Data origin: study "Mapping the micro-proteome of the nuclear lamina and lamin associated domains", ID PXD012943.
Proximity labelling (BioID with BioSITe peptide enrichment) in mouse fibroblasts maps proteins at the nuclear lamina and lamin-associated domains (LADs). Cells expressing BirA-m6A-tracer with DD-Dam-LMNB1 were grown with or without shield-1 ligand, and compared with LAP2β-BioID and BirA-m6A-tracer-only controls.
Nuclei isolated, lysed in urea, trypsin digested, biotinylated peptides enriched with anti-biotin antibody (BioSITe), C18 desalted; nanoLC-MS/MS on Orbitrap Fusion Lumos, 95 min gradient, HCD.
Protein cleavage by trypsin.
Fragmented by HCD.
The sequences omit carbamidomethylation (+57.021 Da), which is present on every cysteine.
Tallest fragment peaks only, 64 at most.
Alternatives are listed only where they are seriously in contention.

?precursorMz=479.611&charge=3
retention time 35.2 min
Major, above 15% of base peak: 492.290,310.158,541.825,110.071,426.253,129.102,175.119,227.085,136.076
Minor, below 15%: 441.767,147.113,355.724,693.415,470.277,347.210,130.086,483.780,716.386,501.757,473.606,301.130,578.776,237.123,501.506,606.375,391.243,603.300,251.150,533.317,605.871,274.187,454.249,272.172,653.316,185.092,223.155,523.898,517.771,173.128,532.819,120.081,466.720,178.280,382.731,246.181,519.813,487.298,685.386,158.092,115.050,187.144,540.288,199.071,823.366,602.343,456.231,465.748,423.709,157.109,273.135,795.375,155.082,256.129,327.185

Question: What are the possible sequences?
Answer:
- K[Biotin]VTTAPGRKPR, 90%

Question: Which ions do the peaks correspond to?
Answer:
ion	m/z
int PG	155.08
y1-18	157.11
y1-17	158.09
y1	175.12
y2	272.17
a1	327.19
y6-17^2	347.21
y6^2	355.72
y7-17^2	382.73
y7^2	391.24
a2	426.25
y8^2	441.77
b2	454.25
p-18^3	473.61
y9-17^2	483.78
y9^2	492.29
y10-18^2	532.82
y10-17^2	533.32
y10^2	541.83
y6-17	693.42

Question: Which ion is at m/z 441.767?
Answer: The m/z 441.767 peak is y8^2, meaning the last 8 residues (TAPGRKPR), charge 2+.

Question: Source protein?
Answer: High mobility group protein HMG-I/HMG-Y (Hmga1, P17095), residues 74 to 84 (not unique: other genes encoding it, 1).

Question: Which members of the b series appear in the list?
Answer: b2.